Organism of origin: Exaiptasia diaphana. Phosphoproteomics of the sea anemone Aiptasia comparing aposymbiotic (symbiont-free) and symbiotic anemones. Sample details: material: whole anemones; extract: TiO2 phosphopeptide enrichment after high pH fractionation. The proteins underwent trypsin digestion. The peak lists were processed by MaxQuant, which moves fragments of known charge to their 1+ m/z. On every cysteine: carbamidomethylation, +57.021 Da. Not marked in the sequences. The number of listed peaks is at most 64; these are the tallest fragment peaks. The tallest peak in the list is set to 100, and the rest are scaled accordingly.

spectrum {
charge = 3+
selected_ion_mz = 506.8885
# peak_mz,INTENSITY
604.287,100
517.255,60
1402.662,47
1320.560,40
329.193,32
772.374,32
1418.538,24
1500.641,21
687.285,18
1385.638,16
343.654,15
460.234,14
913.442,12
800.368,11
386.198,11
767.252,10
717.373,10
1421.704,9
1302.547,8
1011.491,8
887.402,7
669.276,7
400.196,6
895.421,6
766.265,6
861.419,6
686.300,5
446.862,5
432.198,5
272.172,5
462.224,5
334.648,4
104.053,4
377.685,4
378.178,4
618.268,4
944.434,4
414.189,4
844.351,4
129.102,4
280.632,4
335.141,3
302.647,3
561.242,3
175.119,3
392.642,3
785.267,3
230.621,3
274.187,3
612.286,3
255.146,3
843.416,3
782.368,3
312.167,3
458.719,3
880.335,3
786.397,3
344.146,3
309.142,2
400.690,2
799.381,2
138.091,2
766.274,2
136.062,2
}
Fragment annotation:
175.119,y1
272.172,y2
329.193,y3
460.234,y4
230.621,y4²⁺
517.255,y5
604.287,y6
302.647,y6²⁺
717.373,y7
861.419,y9
255.146,y2-NH3
312.167,y3-NH3
786.397,y8-H2O
843.416,y9-H2O
687.285,y13-NH3²⁺
432.198,b4-H3PO4
280.632,b5-H3PO4²⁺
309.142,b6-H3PO4²⁺
785.267,b7-NH3
392.642,b7-H2O²⁺
104.053,immonium M
Call: QPS[Phospho]HQGSISGMGPR [0.60] or QPSHQGS[Phospho]ISGMGPR [0.35]
Localization is not certain.
Protein: G-protein coupled receptors family 1 profile domain-containing protein (A0A913X7H3) | Measured neutral mass: 1517.644 Da